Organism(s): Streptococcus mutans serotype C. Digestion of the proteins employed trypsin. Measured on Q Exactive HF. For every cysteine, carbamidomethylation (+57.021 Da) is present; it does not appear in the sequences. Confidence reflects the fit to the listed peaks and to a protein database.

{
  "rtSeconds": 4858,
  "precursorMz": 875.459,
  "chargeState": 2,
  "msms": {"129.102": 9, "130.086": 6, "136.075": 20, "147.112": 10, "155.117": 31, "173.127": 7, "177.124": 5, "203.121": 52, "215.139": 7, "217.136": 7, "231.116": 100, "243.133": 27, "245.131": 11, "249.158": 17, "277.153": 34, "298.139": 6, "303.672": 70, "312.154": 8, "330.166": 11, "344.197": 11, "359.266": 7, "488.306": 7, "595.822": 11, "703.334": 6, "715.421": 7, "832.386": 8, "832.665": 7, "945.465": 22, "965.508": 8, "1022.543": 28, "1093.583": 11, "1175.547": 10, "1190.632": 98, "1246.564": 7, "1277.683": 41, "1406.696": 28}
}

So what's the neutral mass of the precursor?
By the relation M = (m/z − 1.00728) × 2, M is 1748.903 Da.

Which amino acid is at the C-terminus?
Lysine, K.

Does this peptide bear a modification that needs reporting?
No modification to report.

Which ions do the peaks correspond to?
147.112 -> y1, 359.266 -> y3, 488.306 -> y4, 715.421 -> y6, 1022.543 -> y9, 1093.583 -> y10, 1190.632 -> y11, 595.822 -> y11 2+, 1277.683 -> y12, 1406.696 -> y13, 231.116 -> b2, 344.197 -> b3, 129.102 -> y1-H2O, 130.086 -> y1-NH3, 203.121 -> a2, 215.139 -> int(IE-CO), 217.136 -> int(MI-CO), 243.133 -> int(IE), 245.131 -> int(MI), 312.154 -> int(IES-H2O), 330.166 -> int(IES), 136.075 -> Y immonium

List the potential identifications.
{"VMIESPAGSYQVEIVK": "99%"}